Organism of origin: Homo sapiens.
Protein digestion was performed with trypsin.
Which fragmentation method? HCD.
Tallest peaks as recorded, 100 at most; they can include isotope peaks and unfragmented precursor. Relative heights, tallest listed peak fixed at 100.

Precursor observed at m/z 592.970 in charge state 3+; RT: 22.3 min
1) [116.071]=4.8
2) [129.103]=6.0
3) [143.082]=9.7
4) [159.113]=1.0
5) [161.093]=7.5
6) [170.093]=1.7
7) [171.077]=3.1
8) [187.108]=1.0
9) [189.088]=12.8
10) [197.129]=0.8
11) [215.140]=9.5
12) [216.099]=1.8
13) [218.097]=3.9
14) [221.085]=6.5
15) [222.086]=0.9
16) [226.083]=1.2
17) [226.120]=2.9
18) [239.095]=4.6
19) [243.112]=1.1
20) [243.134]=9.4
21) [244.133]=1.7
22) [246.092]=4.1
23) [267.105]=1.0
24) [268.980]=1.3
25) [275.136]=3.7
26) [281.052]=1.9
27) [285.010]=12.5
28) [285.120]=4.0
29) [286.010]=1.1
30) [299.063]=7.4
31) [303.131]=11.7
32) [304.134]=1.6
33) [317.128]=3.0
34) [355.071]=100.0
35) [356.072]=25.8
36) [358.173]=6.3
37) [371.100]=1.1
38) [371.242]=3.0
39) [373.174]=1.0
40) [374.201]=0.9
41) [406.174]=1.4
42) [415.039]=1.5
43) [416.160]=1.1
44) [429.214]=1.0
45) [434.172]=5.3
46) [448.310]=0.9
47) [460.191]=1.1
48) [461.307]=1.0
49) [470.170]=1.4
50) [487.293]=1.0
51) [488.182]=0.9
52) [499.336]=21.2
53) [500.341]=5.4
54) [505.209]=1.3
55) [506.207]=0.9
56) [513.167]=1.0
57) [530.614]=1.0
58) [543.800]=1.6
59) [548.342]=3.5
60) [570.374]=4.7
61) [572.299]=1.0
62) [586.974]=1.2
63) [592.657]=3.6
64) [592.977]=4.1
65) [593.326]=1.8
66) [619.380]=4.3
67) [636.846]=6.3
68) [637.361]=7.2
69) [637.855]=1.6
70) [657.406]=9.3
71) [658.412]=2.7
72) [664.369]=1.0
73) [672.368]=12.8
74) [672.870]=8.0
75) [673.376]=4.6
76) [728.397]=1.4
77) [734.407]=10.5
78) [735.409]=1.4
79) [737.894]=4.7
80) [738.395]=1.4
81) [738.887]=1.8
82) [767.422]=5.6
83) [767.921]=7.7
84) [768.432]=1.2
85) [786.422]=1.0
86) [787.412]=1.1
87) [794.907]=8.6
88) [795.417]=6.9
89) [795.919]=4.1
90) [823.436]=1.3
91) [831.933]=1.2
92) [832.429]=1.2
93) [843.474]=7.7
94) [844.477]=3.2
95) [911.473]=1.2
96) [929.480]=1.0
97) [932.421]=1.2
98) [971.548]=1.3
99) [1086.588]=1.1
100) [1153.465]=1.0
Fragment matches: 499.336 (y4); 570.374 (y5 +A); 657.406 (y6 +S); 843.474 (y8 +GE); 1086.588 (y10 +DK); 543.800 (y10++); 636.846 (y12++ +SV); 672.368 (y13++ +A); 737.894 (y14++ +M); 794.907 (y15++ +N); 189.088 (b2 +ST); 303.131 (b3 +N); 434.172 (b4 +M); 505.209 (b5 +A); 129.103 (y1-H2O); 171.077 (b2-H2O); 285.120 (b3-H2O); 416.160 (b4-H2O); 488.182 (b5-NH3); 161.093 (a2); 275.136 (a3); 406.174 (a4); 317.128 (int(NMA)); 373.174 (int(ASVD)); 304.134 (b3 isotope); 500.341 (y4 isotope); 658.412 (y6 isotope); 672.870 (y13++ isotope); 673.376 (y13++ 2nd isotope); 738.395 (y14++ isotope); 844.477 (y8 isotope)
Candidates:
1. STNMASVDKGESAPVRK (99%)
Modified residues: none
Theoretical neutral mass: 1775.8836 Da
Share of listed intensity explained: 34%
Cleavages seen: 9 of 16
From protein: Histone-lysine N-methyltransferase SETDB1 (SETDB1, Q15047)
Position in protein: 1179-1195
Taxon: Homo sapiens
Order not fixed by the main ion series: S1-T2, S6-V7, D8-K9, G10-E11, P14-K17